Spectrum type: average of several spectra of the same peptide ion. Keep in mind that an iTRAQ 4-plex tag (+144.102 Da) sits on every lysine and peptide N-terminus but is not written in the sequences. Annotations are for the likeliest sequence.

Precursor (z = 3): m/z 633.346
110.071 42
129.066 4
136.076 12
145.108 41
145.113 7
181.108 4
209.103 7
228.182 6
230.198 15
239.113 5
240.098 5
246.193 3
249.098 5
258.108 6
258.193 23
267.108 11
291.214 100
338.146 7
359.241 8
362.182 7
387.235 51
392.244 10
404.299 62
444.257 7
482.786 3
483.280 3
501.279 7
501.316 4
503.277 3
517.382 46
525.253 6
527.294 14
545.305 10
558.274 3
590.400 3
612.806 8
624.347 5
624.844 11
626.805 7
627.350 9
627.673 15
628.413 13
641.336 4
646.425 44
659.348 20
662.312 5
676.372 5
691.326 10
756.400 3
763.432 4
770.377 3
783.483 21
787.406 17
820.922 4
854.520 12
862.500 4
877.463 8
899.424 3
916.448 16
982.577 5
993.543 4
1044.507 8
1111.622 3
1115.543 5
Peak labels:
- imm(H), 110.071
- cleaved tag, 145.108
- int(AH-CO), 181.108
- int(AH), 209.103
- a1, 230.198
- int(HE-CO), 239.113
- int(QE-H2O), 240.098
- int(HE-H2O), 249.098
- int(QE), 258.108
- b1, 258.193
- int(HE), 267.108
- y1, 291.214
- int(AHE), 338.146
- a2, 359.241
- b2, 387.235
- y5++, 392.244
- y2, 404.299
- b3, 444.257
- y7-H2O++, 482.786
- y7-NH3++, 483.280
- y3, 517.382
- b4-H2O, 527.294
- b4, 545.305
- b10++, 626.805
- prec-NH3+++, 627.673
- y4-H2O, 628.413
- b5-H2O, 641.336
- y4, 646.425
- b5, 659.348
- b11++, 691.326
- y12++, 756.400
- b6-NH3, 770.377
- y5, 783.483
- b6, 787.406
- y13++, 820.922
- y6, 854.520
- b7-NH3, 899.424
- b7, 916.448
- y7, 982.577
- b8, 1044.507
- y8, 1111.622
- b9, 1115.543
Suggested sequence: LEGTNQEQAHEIIK
Conf.: firm
Mods: only the fixed ones | Chemical formula: C76[13C]6H136N22[15N]2O27 | Calculated monoisotopic mass: 1897.0149 Da | Bonds covered: 13 of 13 | Stretches of unproven order: none

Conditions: Sample source (organism): Plasmodium falciparum. The technique used to fragment the peptides was HCD.